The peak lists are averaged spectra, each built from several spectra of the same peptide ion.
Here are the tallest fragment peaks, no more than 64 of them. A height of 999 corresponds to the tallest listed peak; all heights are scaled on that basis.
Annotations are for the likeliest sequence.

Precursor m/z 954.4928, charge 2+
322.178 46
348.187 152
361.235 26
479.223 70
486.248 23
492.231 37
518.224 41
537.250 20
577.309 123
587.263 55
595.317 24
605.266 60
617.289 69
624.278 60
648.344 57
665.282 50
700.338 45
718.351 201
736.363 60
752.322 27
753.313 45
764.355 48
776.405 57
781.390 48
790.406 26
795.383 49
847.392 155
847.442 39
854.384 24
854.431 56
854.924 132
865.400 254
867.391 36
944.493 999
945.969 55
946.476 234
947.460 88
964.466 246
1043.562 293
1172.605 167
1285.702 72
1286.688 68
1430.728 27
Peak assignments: 361.235 is y_3, 577.309 is y_5, 648.344 is y_6, 776.405 is y_7, 847.442 is y_8, 944.493 is y_9, 1043.562 is y_10, 1172.605 is y_11, 1285.702 is y_12, 854.431 is y_16++, 348.187 is b_3, 479.223 is b_4, 736.363 is b_7, 865.400 is b_8, 964.466 is b_9, 605.266 is b_6-H2O, 718.351 is b_7-H2O, 847.392 is b_8-H2O, 946.476 is b_9-H2O, 945.969 is precursor-NH3++, 1286.688 is y_12 isotope
Peptide call: SIFMGSLEVPAQASETIK
Match confidence: very strong
Competing matches: none in contention
Molecular formula: C84H138N20O28S; Monoisotopic mass: 1906.9710 Da; Order not shown by the fragments: S1-I2, G5-S6, S14-E15, T16-K18

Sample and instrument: The origin of the sample is Zea mays. The data were collected using CID fragmentation.